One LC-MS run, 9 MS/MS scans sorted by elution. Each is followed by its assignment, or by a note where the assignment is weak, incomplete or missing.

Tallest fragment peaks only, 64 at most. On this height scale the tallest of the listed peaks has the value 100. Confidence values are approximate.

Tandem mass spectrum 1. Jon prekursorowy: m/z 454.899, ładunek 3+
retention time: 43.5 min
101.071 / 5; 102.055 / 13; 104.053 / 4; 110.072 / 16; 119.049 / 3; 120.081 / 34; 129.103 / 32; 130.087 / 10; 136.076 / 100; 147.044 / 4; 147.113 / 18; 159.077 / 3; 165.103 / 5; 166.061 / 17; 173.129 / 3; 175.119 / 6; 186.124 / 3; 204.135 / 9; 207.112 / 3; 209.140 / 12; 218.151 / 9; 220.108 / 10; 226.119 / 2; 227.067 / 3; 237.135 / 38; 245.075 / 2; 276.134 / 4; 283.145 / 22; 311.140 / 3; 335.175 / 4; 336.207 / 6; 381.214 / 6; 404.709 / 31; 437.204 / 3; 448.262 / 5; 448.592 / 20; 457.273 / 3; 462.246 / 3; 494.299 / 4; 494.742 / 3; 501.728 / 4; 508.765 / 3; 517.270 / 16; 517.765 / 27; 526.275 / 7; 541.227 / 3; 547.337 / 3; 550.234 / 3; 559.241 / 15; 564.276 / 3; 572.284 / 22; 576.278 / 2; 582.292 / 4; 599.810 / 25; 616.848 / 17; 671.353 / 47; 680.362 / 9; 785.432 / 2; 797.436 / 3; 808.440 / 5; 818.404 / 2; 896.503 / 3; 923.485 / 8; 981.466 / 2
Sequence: YFQDKGEIYAK selected as M+1, confident, 99%
Explained intensity: 51%; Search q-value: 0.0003
Fragment assignments: 147.113 [y1], 218.151 [y2], 381.214 [y3], 494.299 [y4], 680.362 [y6], 923.485 [y8], 462.246 [y8^2], 526.275 [y9^2], 599.810 [y10^2], 311.140 [b2], 981.466 [b8], 129.103 [y1-18], 130.087 [y1-17], 517.270 [y9-18^2], 517.765 [y9-17^2], 283.145 [a2], 186.124 [KG internal], 276.134 [FQ internal], 101.071 [imm Q], 102.055 [imm E], 120.081 [imm F], 136.076 [imm Y]

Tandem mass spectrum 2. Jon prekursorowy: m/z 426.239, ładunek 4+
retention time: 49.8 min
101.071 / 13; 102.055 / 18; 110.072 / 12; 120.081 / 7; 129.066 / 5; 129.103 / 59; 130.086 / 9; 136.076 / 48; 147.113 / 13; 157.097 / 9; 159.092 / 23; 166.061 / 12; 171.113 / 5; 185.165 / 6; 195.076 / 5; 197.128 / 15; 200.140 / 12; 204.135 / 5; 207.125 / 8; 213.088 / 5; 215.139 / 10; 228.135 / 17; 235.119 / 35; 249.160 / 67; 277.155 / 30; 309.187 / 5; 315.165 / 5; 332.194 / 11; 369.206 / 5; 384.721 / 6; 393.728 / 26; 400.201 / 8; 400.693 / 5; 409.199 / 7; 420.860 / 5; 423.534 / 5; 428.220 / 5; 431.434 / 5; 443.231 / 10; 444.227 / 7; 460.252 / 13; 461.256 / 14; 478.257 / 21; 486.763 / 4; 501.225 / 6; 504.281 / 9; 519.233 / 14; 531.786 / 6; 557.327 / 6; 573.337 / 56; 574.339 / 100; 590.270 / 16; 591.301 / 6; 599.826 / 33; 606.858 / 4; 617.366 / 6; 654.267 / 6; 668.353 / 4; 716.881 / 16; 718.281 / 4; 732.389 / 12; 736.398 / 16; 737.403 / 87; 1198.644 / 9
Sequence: LGVPHPLQQN[Deamidated]LNKDK, fairly confident, 95%
Explained intensity: 23%; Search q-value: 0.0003
Fragment assignments: 147.113 [y1], 504.281 [y4], 617.366 [y5], 309.187 [y5^2], 732.389 [y6], 668.353 [y11^2], 716.881 [y12^2], 478.257 [y12^3], 171.113 [b2], 1198.644 [b11], 599.826 [b11^2], 129.103 [y1-18], 130.086 [y1-17], 591.301 [y10-17^2], 101.071 [imm Q], 110.072 [imm H]

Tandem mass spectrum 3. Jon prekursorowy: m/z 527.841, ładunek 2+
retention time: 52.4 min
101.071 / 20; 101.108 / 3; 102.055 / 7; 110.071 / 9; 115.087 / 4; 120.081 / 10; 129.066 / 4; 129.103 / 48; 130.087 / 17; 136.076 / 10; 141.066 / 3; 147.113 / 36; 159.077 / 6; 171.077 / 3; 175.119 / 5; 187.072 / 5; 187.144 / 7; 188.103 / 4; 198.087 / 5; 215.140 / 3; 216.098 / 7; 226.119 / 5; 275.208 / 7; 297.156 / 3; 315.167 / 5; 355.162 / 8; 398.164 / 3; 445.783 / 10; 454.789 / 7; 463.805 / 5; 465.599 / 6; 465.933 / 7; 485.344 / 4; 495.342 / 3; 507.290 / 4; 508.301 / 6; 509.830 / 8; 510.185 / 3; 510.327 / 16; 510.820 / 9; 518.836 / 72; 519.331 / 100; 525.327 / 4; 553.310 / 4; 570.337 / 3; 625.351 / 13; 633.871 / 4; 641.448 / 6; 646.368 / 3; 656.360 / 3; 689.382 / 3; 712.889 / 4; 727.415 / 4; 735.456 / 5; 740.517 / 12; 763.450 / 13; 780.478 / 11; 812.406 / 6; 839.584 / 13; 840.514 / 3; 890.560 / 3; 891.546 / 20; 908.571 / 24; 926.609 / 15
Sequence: QSVVRPIKK, confident, 99%
Explained intensity: 69%; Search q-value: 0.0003; Termini: one end was not made by the enzyme
Fragment assignments: 147.113 [y1], 275.208 [y2], 485.344 [y4], 641.448 [y5], 740.517 [y6], 839.584 [y7], 926.609 [y8], 216.098 [b2], 315.167 [b3], 570.337 [b5], 780.478 [b7], 908.571 [b8], 454.789 [b8^2], 129.103 [y1-18], 130.087 [y1-17], 198.087 [b2-18], 297.156 [b3-18], 553.310 [b5-17], 763.450 [b7-17], 890.560 [b8-18], 891.546 [b8-17], 445.783 [b8-18^2], 101.071 [a1], 188.103 [a2], 518.836 [prec-18^2], 519.331 [prec-17^2], 495.342 [RPIK internal], 101.108 [imm K]

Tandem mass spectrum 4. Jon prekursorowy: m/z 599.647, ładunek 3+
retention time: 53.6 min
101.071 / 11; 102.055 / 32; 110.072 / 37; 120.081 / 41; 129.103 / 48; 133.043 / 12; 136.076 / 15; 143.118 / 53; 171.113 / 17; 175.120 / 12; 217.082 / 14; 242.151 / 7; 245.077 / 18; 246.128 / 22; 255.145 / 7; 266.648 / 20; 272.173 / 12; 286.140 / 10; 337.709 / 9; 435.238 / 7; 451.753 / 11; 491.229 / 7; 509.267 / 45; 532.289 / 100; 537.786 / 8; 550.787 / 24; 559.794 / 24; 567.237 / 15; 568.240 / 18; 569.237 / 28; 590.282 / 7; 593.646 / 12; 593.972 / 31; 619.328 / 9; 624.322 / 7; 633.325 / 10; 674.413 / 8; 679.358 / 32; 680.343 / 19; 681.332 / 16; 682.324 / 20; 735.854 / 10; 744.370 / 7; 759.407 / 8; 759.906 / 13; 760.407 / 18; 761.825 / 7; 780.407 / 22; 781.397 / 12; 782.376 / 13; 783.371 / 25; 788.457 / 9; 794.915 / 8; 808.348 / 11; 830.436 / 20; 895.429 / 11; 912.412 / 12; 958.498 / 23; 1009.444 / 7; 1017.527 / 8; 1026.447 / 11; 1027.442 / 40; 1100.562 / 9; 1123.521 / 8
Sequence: HARPVLGGNDTFPYPR, confident, 99%
Explained intensity: 55%; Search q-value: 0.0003; Termini: one end was not made by the enzyme
Fragment assignments: 175.120 [y1], 272.173 [y2], 435.238 [y3], 532.289 [y4], 266.648 [y4^2], 679.358 [y5], 780.407 [y6], 895.429 [y7], 1123.521 [y10], 794.915 [y14^2], 830.436 [y15^2], 674.413 [b6], 337.709 [b6^2], 788.457 [b8], 451.753 [b9^2], 1017.527 [b10], 509.267 [b10^2], 559.794 [b11^2], 633.325 [b12^2], 255.145 [y2-17], 1100.562 [b11-18], 550.787 [b11-18^2], 624.322 [b12-18^2], 593.646 [prec-18^3], 593.972 [prec-17^3], 143.118 [LG-28 internal], 171.113 [LG internal], 217.082 [DT internal], 110.072 [imm H], 120.081 [imm F], 136.076 [imm Y]

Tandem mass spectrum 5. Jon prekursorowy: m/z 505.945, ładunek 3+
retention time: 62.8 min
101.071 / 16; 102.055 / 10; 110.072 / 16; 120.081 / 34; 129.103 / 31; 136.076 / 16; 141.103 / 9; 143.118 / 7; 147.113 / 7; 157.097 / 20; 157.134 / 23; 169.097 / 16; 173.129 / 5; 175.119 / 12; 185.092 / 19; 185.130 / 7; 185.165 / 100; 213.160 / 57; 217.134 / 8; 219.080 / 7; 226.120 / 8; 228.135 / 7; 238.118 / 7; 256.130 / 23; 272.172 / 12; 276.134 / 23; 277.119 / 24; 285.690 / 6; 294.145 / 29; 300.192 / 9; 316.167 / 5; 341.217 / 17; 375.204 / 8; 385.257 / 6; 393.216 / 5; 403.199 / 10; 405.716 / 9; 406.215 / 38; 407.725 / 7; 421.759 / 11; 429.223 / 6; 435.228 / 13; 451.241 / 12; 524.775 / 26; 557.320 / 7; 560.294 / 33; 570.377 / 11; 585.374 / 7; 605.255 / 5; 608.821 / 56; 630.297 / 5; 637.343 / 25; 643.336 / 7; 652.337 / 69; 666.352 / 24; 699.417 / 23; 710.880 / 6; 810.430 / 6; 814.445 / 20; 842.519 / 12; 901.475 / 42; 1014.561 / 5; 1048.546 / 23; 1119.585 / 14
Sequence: LVSPAFSN[Deamidated]EGKLPR, confident, 99%
Explained intensity: 65%; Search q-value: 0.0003
Fragment assignments: 175.119 [y1], 272.172 [y2], 385.257 [y3], 570.377 [y5], 285.690 [y5^2], 699.417 [y6], 814.445 [y7], 407.725 [y7^2], 901.475 [y8], 451.241 [y8^2], 1048.546 [y9], 524.775 [y9^2], 1119.585 [y10], 560.294 [y10^2], 608.821 [y11^2], 406.215 [y11^3], 652.337 [y12^2], 435.228 [y12^3], 213.160 [b2], 300.192 [b3], 643.336 [y12-18^2], 185.165 [a2], 141.103 [PA-28 internal], 157.097 [SP-28 internal], 169.097 [PA internal], 185.092 [SP internal], 238.118 [SPA-18 internal], 256.130 [SPA internal], 316.167 [PAF internal], 403.199 [SPAF internal], 102.055 [imm E], 120.081 [imm F]

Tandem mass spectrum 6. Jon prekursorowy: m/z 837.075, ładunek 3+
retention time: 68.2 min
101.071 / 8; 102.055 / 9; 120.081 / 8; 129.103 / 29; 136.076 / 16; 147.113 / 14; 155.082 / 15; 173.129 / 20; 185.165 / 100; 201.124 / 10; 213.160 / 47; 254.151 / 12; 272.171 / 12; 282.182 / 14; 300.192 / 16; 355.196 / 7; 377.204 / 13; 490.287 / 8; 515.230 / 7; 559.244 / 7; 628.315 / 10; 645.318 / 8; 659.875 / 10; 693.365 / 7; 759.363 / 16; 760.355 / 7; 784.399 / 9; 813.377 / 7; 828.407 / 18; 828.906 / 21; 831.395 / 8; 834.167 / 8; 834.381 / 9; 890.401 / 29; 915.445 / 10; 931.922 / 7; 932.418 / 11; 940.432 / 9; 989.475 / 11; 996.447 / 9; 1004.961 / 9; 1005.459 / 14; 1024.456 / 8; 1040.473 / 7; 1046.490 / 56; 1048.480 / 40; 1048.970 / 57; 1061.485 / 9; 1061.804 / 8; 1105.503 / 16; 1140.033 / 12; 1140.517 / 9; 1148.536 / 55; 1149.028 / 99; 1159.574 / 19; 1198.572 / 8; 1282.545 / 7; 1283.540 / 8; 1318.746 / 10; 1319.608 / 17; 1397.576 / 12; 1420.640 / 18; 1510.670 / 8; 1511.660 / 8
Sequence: LVSLSEQQLLDC[Carbamidomethyl]DNKC[Carbamidomethyl]DITEK selected as M+1, fairly confident, 90%
Explained intensity: 50%
Fragment assignments: 147.113 [y1], 377.204 [y3], 490.287 [y4], 1282.545 [y10], 1397.576 [y11], 1510.670 [y12], 940.432 [y15^2], 1004.961 [y16^2], 1048.480 [y17^2], 1148.536 [y19^2], 213.160 [b2], 300.192 [b3], 129.103 [y1-18], 989.475 [y8-18], 931.922 [y15-17^2], 996.447 [y16-17^2], 282.182 [b3-18], 185.165 [a2], 101.071 [imm Q], 102.055 [imm E], 932.418 [y15-17^2 13C], 1005.459 [y16^2 13C], 1149.028 [y19^2 13C], 1283.540 [y10 13C]

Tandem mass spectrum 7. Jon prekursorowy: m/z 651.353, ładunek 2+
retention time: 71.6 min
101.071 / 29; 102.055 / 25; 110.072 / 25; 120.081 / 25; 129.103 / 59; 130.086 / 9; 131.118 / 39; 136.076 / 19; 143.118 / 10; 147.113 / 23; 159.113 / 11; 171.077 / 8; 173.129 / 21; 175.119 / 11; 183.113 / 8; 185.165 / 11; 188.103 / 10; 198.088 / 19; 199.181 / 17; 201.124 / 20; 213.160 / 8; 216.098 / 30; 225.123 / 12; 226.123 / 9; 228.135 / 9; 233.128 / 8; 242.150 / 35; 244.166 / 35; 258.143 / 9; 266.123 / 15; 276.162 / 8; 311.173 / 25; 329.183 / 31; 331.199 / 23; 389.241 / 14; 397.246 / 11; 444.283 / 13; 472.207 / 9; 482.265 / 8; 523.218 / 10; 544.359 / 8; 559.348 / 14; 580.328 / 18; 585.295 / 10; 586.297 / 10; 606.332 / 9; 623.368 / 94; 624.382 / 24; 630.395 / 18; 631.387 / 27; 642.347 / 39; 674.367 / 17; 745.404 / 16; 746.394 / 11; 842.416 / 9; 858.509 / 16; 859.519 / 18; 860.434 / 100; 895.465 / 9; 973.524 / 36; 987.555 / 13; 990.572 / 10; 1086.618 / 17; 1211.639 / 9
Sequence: QSLIN[Deamidated]ADGIIEK, confident, 98%
Explained intensity: 42%; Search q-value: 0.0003
Fragment assignments: 147.113 [y1], 389.241 [y3], 559.348 [y5], 674.367 [y6], 745.404 [y7], 860.434 [y8], 973.524 [y9], 1086.618 [y10], 216.098 [b2], 329.183 [b3], 129.103 [y1-18], 130.086 [y1-17], 258.143 [y2-18], 842.416 [y8-18], 198.088 [b2-18], 311.173 [b3-18], 895.465 [b9-18], 101.071 [a1], 188.103 [a2], 642.347 [prec-18^2], 102.055 [imm E]

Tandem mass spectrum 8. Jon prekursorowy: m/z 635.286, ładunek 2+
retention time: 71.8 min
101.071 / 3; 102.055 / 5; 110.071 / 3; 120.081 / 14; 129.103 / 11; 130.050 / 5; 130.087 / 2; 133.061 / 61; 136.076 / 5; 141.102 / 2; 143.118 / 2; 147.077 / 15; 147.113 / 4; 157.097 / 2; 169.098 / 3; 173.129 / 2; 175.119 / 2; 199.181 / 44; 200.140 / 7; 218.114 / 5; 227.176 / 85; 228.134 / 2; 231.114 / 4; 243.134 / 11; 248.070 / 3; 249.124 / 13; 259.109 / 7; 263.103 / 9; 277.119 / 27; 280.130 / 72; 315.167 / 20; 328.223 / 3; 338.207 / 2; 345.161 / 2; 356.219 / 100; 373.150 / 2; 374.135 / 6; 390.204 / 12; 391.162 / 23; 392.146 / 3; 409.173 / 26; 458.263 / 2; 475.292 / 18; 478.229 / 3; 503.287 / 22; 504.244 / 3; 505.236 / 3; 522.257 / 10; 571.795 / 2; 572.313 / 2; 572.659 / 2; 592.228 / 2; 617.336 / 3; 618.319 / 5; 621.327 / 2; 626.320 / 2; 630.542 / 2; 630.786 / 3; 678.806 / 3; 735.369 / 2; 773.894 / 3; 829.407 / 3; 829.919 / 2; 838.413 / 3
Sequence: SC[Carbamidomethyl]IC[Carbamidomethyl]ALSYPAQ, leaning, 70% / another sequence or form, doubtful, 30%
Fragment assignments: 147.077 [y1], 218.114 [y2], 315.167 [y3], 478.229 [y4], 248.070 [b2], 592.228 [b5], 130.050 [y1-17], 101.071 [imm Q], 136.076 [imm Y]

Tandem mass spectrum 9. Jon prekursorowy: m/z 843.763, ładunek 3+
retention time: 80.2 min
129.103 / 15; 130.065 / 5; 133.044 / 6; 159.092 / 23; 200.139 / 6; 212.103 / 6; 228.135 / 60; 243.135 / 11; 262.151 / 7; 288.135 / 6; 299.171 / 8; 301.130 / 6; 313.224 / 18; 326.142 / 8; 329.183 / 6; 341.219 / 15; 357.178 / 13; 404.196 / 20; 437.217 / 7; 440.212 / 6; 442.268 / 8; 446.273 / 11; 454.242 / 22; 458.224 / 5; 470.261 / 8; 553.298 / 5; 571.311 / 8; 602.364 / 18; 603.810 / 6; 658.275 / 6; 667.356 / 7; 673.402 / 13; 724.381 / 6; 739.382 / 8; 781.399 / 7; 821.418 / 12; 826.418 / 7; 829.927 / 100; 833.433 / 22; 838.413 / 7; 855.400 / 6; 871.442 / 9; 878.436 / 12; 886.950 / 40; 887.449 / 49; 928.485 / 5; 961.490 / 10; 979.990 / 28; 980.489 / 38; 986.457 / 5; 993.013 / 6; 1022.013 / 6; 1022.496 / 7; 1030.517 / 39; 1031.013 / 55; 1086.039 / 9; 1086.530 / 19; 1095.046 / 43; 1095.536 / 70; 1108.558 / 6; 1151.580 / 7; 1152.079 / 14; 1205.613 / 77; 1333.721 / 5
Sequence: GGLIETWNPNNKPFQC[Carbamidomethyl]AGVALSR, confident, 99%
Explained intensity: 80%; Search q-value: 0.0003; Termini: one end was not made by the enzyme
Fragment assignments: 262.151 [y2], 446.273 [y4], 602.364 [y6], 673.402 [y7], 833.433 [y8], 961.490 [y9], 1108.558 [y10], 1205.613 [y11], 1333.721 [y12], 667.356 [y12^2], 724.381 [y13^2], 781.399 [y14^2], 829.927 [y15^2], 886.950 [y16^2], 979.990 [y17^2], 1030.517 [y18^2], 1095.046 [y19^2], 1151.580 [y20^2], 228.135 [b3], 341.219 [b4], 470.261 [b5], 571.311 [b6], 871.442 [b8], 821.418 [y15-17^2], 878.436 [y16-17^2], 1086.039 [y19-18^2], 1086.530 [y19-17^2], 553.298 [b6-18], 739.382 [b7-18], 200.139 [a3], 313.224 [a4], 442.268 [a5], 212.103 [NP internal], 243.135 [IE internal], 288.135 [TW internal], 299.171 [AGVA internal], 301.130 [WN internal], 454.242 [PNNK internal], 133.044 [imm C(cam)], 159.092 [imm W], 887.449 [y16^2 13C], 980.489 [y17^2 13C], 1031.013 [y18^2 13C], 1152.079 [y20^2 13C]

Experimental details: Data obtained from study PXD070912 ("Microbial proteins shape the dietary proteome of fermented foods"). Sample conditions: material: tempeh; extract: SDS lysate, S-Trap tryptic peptides. Protein digestion was performed with trypsin. The fragmentation method was HCD, and the measurements were made on Orbitrap Exploris 480.